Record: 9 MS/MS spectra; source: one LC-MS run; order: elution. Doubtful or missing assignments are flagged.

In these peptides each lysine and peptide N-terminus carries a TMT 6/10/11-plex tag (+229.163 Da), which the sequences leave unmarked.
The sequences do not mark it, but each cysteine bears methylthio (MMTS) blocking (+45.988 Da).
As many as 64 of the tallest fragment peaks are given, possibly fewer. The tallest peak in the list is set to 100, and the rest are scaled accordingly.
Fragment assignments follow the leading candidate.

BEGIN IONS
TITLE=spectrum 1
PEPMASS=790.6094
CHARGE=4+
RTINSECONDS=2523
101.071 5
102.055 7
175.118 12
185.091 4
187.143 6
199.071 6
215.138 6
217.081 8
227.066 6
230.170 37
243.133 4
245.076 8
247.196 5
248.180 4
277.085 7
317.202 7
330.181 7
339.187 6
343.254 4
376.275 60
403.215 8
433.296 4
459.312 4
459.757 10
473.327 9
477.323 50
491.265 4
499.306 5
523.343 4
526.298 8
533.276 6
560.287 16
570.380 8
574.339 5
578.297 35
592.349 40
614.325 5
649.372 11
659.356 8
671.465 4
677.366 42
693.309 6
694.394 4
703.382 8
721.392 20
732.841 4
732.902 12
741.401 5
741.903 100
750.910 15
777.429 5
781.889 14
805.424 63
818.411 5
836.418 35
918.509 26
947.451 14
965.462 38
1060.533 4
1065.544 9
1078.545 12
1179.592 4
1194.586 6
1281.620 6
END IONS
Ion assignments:
376.28	y1 +K
477.32	y2 +T
592.35	y3 +D
721.39	y4 +E
836.42	y5 +D
965.46	y6 +E
1078.55	y7 +I
1179.59	y8 +T
317.20	b1 +S
491.27	b3 +SS
578.30	b4 +S
677.37	b5 +V
805.42	b6 +Q
918.51	b7 +L
1065.54	b8 +M[Oxidation]
1194.59	b9 +E
1281.62	b10 +S
459.31	y2-H2O
574.34	y3-H2O
703.38	y4-H2O
818.41	y5-H2O
947.45	y6-H2O
1060.53	y7-H2O
560.29	b4-H2O
659.36	b5-H2O
649.37	a5
777.43	a6
187.14	internal TI-CO
199.07	internal ES-H2O
215.14	internal TI
217.08	internal ES
227.07	internal ED-H2O
243.13	internal IE
245.08	internal ED
277.09	internal M[Oxidation]E
101.07	Q immonium
102.06	E immonium
230.17	cleaved tag
Proposed sequence: SSSSVQLM[Oxidation]ESSES[Phospho]TNTTIEDEDTK (35%); alternatively SSSSVQLM[Oxidation]ESS[Phospho]ESTNTTIEDEDTK (30%); alternatively SSSSVQLM[Oxidation]ESSEST[Phospho]NTTIEDEDTK (15%); alternatively SSSSVQLM[Oxidation]ESSESTNT[Phospho]TIEDEDTK (10%)
Source protein: Isoform Alpha KAP of Calcium/calmodulin-dependent protein kinase type II subunit alpha (Camk2a, P11798-2)

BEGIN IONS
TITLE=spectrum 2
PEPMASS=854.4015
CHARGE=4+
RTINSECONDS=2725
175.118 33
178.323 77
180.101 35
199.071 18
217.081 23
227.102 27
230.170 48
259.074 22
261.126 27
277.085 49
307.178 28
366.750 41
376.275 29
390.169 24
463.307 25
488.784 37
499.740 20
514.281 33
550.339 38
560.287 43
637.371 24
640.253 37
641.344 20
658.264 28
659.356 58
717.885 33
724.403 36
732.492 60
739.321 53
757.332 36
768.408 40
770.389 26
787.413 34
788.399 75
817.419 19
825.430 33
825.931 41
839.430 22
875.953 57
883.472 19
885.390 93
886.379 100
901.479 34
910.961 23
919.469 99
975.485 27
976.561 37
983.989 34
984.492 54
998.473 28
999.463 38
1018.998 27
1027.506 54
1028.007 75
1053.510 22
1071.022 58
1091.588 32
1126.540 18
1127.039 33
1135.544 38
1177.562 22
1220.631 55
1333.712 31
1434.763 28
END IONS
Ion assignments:
175.12	y1 +R
732.49	y4 +TKV
366.75	y4++
976.56	y6 +ED
488.78	y6++
1091.59	y7 +D
1220.63	y8 +E
1333.71	y9 +I
1434.76	y10 +T
717.89	y10++
768.41	y11++ +T
825.43	y12++ +N
875.95	y13++ +T
919.47	y14++ +S
983.99	y15++ +E
1027.51	y16++ +S
1071.02	y17++ +S
1135.54	y18++ +E
658.26	b4
757.33	b5 +V
885.39	b6 +Q
998.47	b7 +L
910.96	y14-NH3++
975.49	y15-NH3++
1019.00	y16-NH3++
1126.54	y18-H2O++
1127.04	y18-NH3++
560.29	b4-H3PO4
640.25	b4-H2O
659.36	b5-H3PO4
739.32	b5-H2O
787.41	b6-H3PO4
199.07	internal ES-H2O
217.08	internal ES
259.07	internal M[Oxidation]E-H2O
261.13	internal LM[Oxidation]
277.09	internal M[Oxidation]E
390.17	internal LM[Oxidation]E
230.17	cleaved tag
825.93	y12++ isotope
984.49	y15++ isotope
1028.01	y16++ isotope
Proposed sequence: SS[Phospho]SSVQLM[Oxidation]ESSESTNTTIEDEDTKVR (60%); alternatively S[Phospho]SSSVQLM[Oxidation]ESSESTNTTIEDEDTKVR (25%); alternatively SSS[Phospho]SVQLM[Oxidation]ESSESTNTTIEDEDTKVR (10%)
Source protein: Isoform Alpha KAP of Calcium/calmodulin-dependent protein kinase type II subunit alpha (Camk2a, P11798-2)

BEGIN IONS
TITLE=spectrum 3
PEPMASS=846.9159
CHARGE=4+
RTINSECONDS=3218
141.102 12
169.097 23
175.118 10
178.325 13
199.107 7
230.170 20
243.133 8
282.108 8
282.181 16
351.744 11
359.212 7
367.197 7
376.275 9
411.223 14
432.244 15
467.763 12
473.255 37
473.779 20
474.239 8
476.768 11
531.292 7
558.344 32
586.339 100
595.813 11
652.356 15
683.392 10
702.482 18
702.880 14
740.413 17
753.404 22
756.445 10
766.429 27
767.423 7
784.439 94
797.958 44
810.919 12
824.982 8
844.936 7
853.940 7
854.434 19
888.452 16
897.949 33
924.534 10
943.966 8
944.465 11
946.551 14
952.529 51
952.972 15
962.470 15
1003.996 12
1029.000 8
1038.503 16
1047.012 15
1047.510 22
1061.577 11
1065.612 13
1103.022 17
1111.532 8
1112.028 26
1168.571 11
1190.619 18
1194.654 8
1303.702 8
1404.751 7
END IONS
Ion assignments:
175.12	y1 +R
702.48	y4 +VKA
351.74	y4++
946.55	y6 +ED
473.78	y6++
1061.58	y7 +D
531.29	y7++
1190.62	y8 +E
595.81	y8++
1303.70	y9 +I
652.36	y9++
1404.75	y10 +T
702.88	y10++
753.40	y11++ +T
853.94	y13++ +SN
359.21	b1 +E
473.26	b2 +N
586.34	b3 +I
683.39	b4 +P
784.44	b5 +T
952.53	b7 +PA
1065.61	b8 +L
1194.65	b9 +E
844.94	y13-H2O++
888.45	y14-H3PO4++
952.97	y15-H3PO4++
1047.01	y17-H3PO4++
1111.53	y18-H3PO4++
766.43	b5-H2O
558.34	a3
756.45	a5
924.53	a7
141.10	internal PA-CO
169.10	internal PA
199.11	internal PT
243.13	internal LE
282.18	internal PAL
367.20	internal PTPA
411.22	internal PALE
230.17	cleaved tag
1047.51	y17-H3PO4++ isotope
Proposed sequence: ENIPTPALESTES[Phospho]SNTTIEDEDVKAR (50%); alternatively ENIPTPALESTESS[Phospho]NTTIEDEDVKAR (45%)
Source protein: Calcium/calmodulin-dependent protein kinase II, delta (Camk2d, F6RWZ9)

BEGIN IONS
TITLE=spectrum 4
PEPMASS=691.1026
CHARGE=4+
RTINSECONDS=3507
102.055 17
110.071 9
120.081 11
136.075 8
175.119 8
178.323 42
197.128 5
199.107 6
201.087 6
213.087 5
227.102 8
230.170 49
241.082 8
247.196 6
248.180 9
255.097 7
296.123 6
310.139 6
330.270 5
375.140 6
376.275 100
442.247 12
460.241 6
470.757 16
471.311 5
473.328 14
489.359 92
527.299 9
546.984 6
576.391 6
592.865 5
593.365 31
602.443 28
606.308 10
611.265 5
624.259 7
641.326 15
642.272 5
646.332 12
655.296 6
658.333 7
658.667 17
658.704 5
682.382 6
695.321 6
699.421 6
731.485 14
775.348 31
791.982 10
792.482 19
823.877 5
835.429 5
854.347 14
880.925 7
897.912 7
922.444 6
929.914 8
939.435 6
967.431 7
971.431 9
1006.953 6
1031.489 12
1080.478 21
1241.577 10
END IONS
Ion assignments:
376.28	y1 +K
489.36	y2 +I
602.44	y3 +I
731.49	y4 +E
642.27	b4
854.35	b6 +PD
967.43	b7 +L
775.35	b12++
823.88	b13++ +P
929.91	b15++ +PD
1080.48	b18++ +TAE
624.26	b4-H2O
880.93	b15-H3PO4++
971.43	b16-H2O++
1006.95	b17-H2O++
1031.49	b18-H3PO4++
939.44	a7
201.09	internal AE
213.09	internal PD
310.14	internal PPD
611.27	internal PPDTAE
102.06	E immonium
110.07	H immonium
230.17	cleaved tag
Proposed sequence: GSTS[Phospho]PDLLM[Oxidation]HQGPPDTAEIIK (45%); alternatively GS[Phospho]TSPDLLM[Oxidation]HQGPPDTAEIIK (35%); alternatively GST[Phospho]SPDLLM[Oxidation]HQGPPDTAEIIK (15%)

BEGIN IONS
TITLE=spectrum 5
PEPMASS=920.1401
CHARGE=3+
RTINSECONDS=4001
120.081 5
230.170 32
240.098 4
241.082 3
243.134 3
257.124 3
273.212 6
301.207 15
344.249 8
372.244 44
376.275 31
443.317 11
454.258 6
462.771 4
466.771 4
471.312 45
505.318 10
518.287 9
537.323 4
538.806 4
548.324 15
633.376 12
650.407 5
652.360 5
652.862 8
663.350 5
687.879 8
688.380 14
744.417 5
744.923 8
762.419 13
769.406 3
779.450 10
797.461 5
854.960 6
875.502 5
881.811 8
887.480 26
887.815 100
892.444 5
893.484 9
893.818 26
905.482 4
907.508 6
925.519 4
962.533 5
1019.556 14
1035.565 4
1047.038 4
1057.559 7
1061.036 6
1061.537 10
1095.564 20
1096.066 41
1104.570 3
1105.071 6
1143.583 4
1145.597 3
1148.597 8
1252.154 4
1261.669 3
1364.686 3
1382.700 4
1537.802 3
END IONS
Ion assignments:
376.28	y1 +K
548.32	y3 +GD
663.35	y4 +D
466.77	y6++ +LR
687.88	y10++
1537.80	y11 +Y
769.41	y11++
301.21	b1 +A
372.24	b2 +A
471.31	b3 +V
1047.04	y18-H3PO4++
1095.56	y19-H3PO4++
273.21	a1
344.25	a2
443.32	a3
887.48	precursor-H3PO4+++
230.17	cleaved tag
1096.07	y19-H3PO4++ isotope
Proposed sequence: AAVPS[Phospho]GASTGIYEALELRDGDK (55%); alternatively AAVPSGAS[Phospho]TGIYEALELRDGDK (25%); alternatively AAVPSGAST[Phospho]GIYEALELRDGDK (10%)

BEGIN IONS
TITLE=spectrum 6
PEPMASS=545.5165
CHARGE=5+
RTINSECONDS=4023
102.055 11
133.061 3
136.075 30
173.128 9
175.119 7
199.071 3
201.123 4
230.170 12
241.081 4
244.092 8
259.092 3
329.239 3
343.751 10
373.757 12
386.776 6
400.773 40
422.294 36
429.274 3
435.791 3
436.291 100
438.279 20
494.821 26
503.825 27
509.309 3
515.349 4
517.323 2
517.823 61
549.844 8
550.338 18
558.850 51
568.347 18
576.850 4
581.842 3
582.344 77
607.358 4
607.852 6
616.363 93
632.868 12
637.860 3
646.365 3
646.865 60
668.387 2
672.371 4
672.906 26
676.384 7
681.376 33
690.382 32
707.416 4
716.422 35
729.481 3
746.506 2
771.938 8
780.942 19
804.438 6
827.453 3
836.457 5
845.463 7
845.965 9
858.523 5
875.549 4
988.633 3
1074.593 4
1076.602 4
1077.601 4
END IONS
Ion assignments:
175.12	y1 +R
746.51	y4 +TLK
373.76	y4++
875.55	y5 +E
438.28	y5++
988.63	y6 +L
494.82	y6++
558.85	y7++ +Q
616.36	y8++ +D
672.91	y9++ +L
716.42	y10++ +S
780.94	y11++ +E
845.46	y12++ +E
329.24	b1 +V
343.75	b2++ +K
400.77	b3++ +N
436.29	b4++ +A
517.82	b5++ +Y
582.34	b6++ +E
646.87	b7++ +E
690.38	b8++ +S
804.44	b10++ +LD
515.35	y2-NH3
729.48	y4-NH3
858.52	y5-NH3
429.27	y5-H2O++
549.84	y7-H2O++
550.34	y7-NH3++
607.36	y8-H2O++
607.85	y8-NH3++
707.42	y10-H2O++
771.94	y11-H2O++
836.46	y12-H2O++
509.31	b5-NH3++
637.86	b7-H2O++
681.38	b8-H2O++
173.13	internal SL-CO
201.12	internal SL
241.08	internal EE-H2O
244.09	internal DQ
259.09	internal EE
102.06	E immonium
136.08	Y immonium
230.17	cleaved tag
845.97	y12++ isotope
Proposed sequence: VKNAYEESLDQLETLKR (99%)
Elemental formula: C112[13C]12H206N27[15N]3O37
Source protein: Myosin-4 (Myh4, Q5SX39)

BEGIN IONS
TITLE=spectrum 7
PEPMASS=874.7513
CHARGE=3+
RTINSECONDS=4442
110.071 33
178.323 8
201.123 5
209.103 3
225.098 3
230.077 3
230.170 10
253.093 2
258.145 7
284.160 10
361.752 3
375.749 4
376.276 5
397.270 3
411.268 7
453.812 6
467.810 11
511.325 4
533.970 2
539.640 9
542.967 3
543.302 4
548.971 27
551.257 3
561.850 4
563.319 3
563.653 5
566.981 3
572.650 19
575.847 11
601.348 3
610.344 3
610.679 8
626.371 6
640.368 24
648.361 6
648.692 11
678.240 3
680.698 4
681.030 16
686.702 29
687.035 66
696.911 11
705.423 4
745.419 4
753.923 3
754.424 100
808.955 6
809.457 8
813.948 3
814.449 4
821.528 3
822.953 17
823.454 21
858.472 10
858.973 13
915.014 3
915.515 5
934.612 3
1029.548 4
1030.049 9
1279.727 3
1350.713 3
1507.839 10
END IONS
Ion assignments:
375.75	b2++ +YK
821.53	b3 +A
411.27	b3++
934.61	b4 +I
467.81	b4++
511.33	b5++ +S
575.85	b6++ +E
1279.73	b7 +E
640.37	b7++
696.91	b8++ +L
1507.84	b9 +D
754.42	b9++
822.95	b10++ +H
858.47	b11++ +A
915.01	b12++ +L
1029.55	b14++ +ND
745.42	b9-H2O++
813.95	b10-H2O++
201.12	internal IS
209.10	internal HA
225.10	internal DH-CO
230.08	internal ND
253.09	internal DH
110.07	H immonium
230.17	cleaved tag
814.45	b10-H2O++ isotope
823.45	b10++ isotope
858.97	b11++ isotope
915.52	b12++ isotope
1030.05	b14++ isotope
Proposed sequence: YKAISEELDHALNDM[Oxidation]TS[Phospho]M (50%); alternatively YKAISEELDHALNDM[Oxidation]T[Phospho]SM (25%); alternatively YKAISEELDHALNDMT[Phospho]SM[Oxidation] (10%)
Source protein: Tropomyosin 1, alpha (Tpm1, Q8BSH3)

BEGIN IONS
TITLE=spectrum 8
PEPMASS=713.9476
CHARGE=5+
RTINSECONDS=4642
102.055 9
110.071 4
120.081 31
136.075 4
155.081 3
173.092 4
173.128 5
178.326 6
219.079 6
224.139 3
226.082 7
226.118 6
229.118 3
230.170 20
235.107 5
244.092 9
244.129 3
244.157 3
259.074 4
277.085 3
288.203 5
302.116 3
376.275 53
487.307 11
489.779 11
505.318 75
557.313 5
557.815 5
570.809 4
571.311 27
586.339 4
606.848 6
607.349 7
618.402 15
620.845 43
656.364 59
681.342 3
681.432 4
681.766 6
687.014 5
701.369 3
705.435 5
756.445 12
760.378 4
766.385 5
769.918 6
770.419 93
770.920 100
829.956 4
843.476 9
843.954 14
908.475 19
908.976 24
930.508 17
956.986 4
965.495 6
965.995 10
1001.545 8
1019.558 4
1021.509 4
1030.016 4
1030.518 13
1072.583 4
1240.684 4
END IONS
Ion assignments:
376.28	y1 +K
505.32	y2 +E
618.40	y3 +L
705.44	y4 +S
489.78	b4++
571.31	b5++ +Y
1240.68	b6 +V
620.85	b6++
656.36	b7++ +A
770.42	b9++ +LD
843.95	b10++ +F
908.48	b11++ +E
965.50	b12++ +N
1030.02	b13++ +E
487.31	y2-H2O
244.16	y2-H2O++
1019.56	y8-H3PO4
956.99	b12-NH3++
1021.51	b13-NH3++
155.08	internal AT-H2O
173.09	internal AT
219.08	internal M[Oxidation]A
226.08	internal EN-H2O
226.12	internal ATA-H2O
229.12	internal LD
244.09	internal EN
244.13	internal ATA
259.07	internal EM[Oxidation]-H2O
277.09	internal EM[Oxidation]
102.06	E immonium
120.08	F immonium
136.08	Y immonium
230.17	cleaved tag
770.92	b9++ isotope
908.98	b11++ isotope
966.00	b12++ isotope
Proposed sequence: EKLCYVALDFENEM[Oxidation]ATAASS[Phospho]SSLEK (35%); alternatively EKLCYVALDFENEM[Oxidation]ATAAS[Phospho]SSSLEK (35%); alternatively EKLCYVALDFENEM[Oxidation]ATAASSS[Phospho]SLEK (25%)

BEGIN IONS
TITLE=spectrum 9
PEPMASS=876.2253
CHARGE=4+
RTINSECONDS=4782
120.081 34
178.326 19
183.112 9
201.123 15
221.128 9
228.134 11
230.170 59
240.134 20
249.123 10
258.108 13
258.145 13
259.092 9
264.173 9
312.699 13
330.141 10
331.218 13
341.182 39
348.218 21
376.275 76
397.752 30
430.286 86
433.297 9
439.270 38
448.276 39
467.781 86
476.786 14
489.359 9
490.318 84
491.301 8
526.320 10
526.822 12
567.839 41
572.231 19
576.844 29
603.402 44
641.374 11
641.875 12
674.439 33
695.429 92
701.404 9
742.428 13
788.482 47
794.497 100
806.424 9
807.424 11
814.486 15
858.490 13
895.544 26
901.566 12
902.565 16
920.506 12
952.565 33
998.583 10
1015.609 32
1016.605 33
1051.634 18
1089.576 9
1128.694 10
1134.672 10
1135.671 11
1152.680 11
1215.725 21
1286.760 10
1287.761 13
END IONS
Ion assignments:
376.28	y1 +K
490.32	y2 +N
603.40	y3 +I
674.44	y4 +A
788.48	y5 +N
901.57	y6 +L
1015.61	y7 +N
1128.69	y8 +I
1215.73	y9 +S
1286.76	y10 +A
331.22	b1 +T
430.29	b2 +V
695.43	b5 +PPA
794.50	b6 +V
895.54	b7 +T
952.57	b8 +G
1051.63	b9 +V
1152.68	b10 +T
998.58	y7-NH3
1134.67	b10-H2O
183.11	internal VT-H2O
201.12	internal VT
221.13	internal TF-CO
228.13	internal IN
240.13	internal VTG-H2O
249.12	internal TF
258.15	internal VTG
259.09	internal EE
330.14	internal SGGQ
120.08	F immonium
230.17	cleaved tag
1016.61	y7 isotope
1135.67	b10-H2O isotope
1287.76	y10 isotope
Proposed sequence: TVPPAVTGVTFLSGGQSEEEASINLNAINK (99%)
Elemental formula: C148[13C]8H255N37[15N]2O51
Source protein: Fructose-bisphosphate aldolase A (Aldoa, P05064)

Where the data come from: Sample from Mus musculus. Sample conditions: strain: C57BL/6J; material: quadriceps muscle; extract: TiO2 phosphopeptide enrichment (acetyl-lysine flow-through); sex: female; mixed groups: young, aged, aged + Corylin, pooled reference. The enzyme used for digestion was trypsin. Source instrument: Orbitrap Fusion Lumos.